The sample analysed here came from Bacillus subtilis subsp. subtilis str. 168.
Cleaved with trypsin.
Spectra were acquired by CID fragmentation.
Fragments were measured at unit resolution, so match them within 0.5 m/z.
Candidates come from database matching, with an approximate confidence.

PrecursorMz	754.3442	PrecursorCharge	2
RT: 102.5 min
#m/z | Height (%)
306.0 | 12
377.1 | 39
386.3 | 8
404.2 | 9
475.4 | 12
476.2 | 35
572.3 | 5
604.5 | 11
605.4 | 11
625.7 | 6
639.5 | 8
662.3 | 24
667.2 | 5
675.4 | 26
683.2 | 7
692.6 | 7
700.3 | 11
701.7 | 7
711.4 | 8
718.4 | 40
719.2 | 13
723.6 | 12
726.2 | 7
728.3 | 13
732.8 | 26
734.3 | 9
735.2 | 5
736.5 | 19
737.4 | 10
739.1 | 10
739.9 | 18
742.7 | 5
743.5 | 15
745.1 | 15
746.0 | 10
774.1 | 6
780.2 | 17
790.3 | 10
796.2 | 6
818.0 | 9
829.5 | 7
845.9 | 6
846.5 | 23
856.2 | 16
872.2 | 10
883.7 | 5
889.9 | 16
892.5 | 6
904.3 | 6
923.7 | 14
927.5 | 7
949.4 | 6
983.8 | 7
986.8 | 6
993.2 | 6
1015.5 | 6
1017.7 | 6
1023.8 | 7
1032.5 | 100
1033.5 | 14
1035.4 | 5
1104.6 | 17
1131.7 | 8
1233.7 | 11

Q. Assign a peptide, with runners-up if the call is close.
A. [+43.0058]-DFAVWQNEAEQK
Confidence: fairly high, 90%
Alternatives: none

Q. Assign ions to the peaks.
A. 404.2 y3+; 475.4 y4+; 604.5 y5+; 718.4 y6+; 846.5 y7+; 1032.5 y8+; 1131.7 y9+; 675.4 y11++; 306.0 b2+; 377.1 b3+; 476.2 b4+; 662.3 b5+; 790.3 b6+; 904.3 b7+; 1104.6 b9+; 1233.7 b10+; 386.3 y3-H2O+; 700.3 y6-H2O+; 829.5 y7-NH3+; 719.2 y6+ iso1

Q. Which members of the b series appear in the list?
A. b2, b3, b4, b5, b6, b7, b9 and b10.

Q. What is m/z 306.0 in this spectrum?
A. m/z 306.0 is labelled b2+, which refers to the first 2 residues (DF), charge 1+.